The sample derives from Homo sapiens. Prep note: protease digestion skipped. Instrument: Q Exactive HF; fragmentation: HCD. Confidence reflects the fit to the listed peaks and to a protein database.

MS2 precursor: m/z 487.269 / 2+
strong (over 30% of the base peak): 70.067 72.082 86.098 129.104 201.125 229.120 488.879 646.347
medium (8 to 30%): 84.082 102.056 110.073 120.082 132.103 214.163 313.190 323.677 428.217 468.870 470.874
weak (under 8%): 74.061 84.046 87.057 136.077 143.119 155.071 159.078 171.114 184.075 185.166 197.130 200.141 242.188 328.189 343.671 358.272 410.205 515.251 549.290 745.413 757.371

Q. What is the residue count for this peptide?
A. 9 residues.

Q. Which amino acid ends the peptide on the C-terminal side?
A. Leucine or isoleucine (L/I).

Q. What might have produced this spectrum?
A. VEVPSKDSL
ID confidence: near certain, 99%
Also possible: none close

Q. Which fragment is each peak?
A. 70.07 Imm-P | 72.08 Imm-V | 84.05 Imm-E-H2O | 84.08 Imm-K-NH3 | 86.10 Imm-L/I | 102.06 Imm-E | 132.10 y1 | 197.13 internal VP | 201.13 a2 | 229.12 b2 | 313.19 internal PSK | 323.68 y6++ | 328.19 b3 | 428.22 internal PSKD | 515.25 internal PSKDS | 549.29 y5 | 646.35 y6 | 745.41 y7

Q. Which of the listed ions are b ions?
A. b2 and b3.

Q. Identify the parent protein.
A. Eukaryotic translation initiation factor 5B (EIF5B, O60841), residues 431 to 439.

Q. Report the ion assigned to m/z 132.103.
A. m/z 132.103 = y1; the last residue (L), charge 1+.

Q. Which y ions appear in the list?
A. y1, y5, y6 and y7.